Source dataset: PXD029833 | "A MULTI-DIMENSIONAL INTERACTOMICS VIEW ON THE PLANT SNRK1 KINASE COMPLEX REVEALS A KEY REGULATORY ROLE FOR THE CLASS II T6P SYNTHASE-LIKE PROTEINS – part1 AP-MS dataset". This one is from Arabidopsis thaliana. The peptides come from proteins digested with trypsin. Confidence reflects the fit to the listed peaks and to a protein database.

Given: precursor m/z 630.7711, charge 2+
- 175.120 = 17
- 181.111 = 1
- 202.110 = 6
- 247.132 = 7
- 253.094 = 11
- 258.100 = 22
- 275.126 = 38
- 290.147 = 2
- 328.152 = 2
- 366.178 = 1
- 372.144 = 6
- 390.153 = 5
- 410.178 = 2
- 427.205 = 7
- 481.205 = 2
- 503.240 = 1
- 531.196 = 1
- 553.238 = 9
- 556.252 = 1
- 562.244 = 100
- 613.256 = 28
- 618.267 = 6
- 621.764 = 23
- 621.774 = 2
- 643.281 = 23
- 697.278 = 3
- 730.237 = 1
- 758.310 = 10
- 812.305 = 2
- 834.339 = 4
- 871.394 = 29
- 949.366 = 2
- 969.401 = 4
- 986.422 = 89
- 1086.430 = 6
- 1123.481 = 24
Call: HHDLDSEHDR (0.99)
Modified residues: none
Theoretical neutral mass: 1259.5279 Da
Mass error: -0.2 ppm
Matched intensity: 86%
Cleavages seen: 9 of 9
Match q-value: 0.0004
Matched peaks:
- 175.120 = 17 "y1"
- 181.111 = 1 "n/a"
- 202.110 = 6 "n/a"
- 247.132 = 7 "a2"
- 253.094 = 11 "internal HD"
- 258.100 = 22 "n/a"
- 275.126 = 38 "b2"
- 290.147 = 2 "y2"
- 328.152 = 2 "n/a"
- 366.178 = 1 "internal HDL"
- 372.144 = 6 "b3-H2O"
- 390.153 = 5 "b3"
- 410.178 = 2 "y3-NH3"
- 427.205 = 7 "y3"
- 481.205 = 2 "internal HDLD"
- 503.240 = 1 "b4"
- 531.196 = 1 "n/a"
- 553.238 = 9 "y9-H2O++"
- 556.252 = 1 "y4"
- 562.244 = 100 "y9++"
- 613.256 = 28 "n/a"
- 618.267 = 6 "b5"
- 621.764 = 23 "p-H2O++"
- 621.774 = 2 "n/a"
- 643.281 = 23 "y5"
- 697.278 = 3 "n/a"
- 730.237 = 1 "n/a"
- 758.310 = 10 "y6"
- 812.305 = 2 "n/a"
- 834.339 = 4 "b7"
- 871.394 = 29 "y7"
- 949.366 = 2 "n/a"
- 969.401 = 4 "y8-NH3"
- 986.422 = 89 "y8"
- 1086.430 = 6 "b9"
- 1123.481 = 24 "y9"